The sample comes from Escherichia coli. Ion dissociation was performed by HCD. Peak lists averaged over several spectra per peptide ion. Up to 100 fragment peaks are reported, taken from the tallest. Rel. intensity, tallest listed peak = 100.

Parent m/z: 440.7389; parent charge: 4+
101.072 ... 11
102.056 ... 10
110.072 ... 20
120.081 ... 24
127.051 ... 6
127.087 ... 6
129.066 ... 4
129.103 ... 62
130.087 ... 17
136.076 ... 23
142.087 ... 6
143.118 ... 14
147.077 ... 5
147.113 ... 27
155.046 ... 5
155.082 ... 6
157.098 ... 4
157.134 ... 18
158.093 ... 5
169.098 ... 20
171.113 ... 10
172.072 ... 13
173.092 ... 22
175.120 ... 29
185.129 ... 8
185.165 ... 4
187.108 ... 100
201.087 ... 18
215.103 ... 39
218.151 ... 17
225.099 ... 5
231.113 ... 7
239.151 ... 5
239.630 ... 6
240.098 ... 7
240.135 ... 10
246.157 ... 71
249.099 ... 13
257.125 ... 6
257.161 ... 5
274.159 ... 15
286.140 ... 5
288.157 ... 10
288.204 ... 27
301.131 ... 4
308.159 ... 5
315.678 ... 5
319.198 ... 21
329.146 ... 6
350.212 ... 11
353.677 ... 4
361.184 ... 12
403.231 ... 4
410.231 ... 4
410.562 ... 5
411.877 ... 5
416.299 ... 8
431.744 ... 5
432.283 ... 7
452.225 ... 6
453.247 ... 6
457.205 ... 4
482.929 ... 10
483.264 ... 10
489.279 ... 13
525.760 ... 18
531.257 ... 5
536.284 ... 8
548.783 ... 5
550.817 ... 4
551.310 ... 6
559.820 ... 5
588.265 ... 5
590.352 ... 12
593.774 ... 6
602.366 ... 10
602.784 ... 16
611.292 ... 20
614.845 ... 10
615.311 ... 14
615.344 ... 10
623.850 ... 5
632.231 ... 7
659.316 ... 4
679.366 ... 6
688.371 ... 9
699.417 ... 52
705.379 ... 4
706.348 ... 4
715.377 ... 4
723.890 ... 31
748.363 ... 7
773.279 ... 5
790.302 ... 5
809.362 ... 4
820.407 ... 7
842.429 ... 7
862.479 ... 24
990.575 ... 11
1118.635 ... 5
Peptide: VDVAEQQKYPLKDAR (prob. 0.99)
Elemental formula: C77H126N22O25 | Monoisotopic mass: 1758.9264 Da | Explained intensity: 50% | Bond coverage: 13 of 14 | Order not fixed by the main ion series: V1-D2
Assignments:
175.120 y1
246.157 y2
361.184 y3
489.279 y4
602.366 y5
699.417 y6
350.212 y6++
862.479 y7
431.744 y7++
990.575 y8
1118.635 y9
559.820 y9++
623.850 y10++
688.371 y11++
723.890 y12++
482.929 y12+++
215.103 b2
158.093 y1-NH3
550.817 y9-H2O++
551.310 y9-NH3++
614.845 y10-H2O++
679.366 y11-H2O++
715.377 y12-NH3++
187.108 a2
143.118 VA-CO internal
171.113 VA internal
173.092 AE-CO internal
201.087 AE internal
257.125 QQ internal
257.161 QK internal
286.140 DVA internal
329.146 AEQ internal
457.205 AEQQ internal
101.072 Imm-Q
102.056 Imm-E
136.076 Imm-Y
483.264 y12+++ isotope
615.344 y10-H2O++ isotope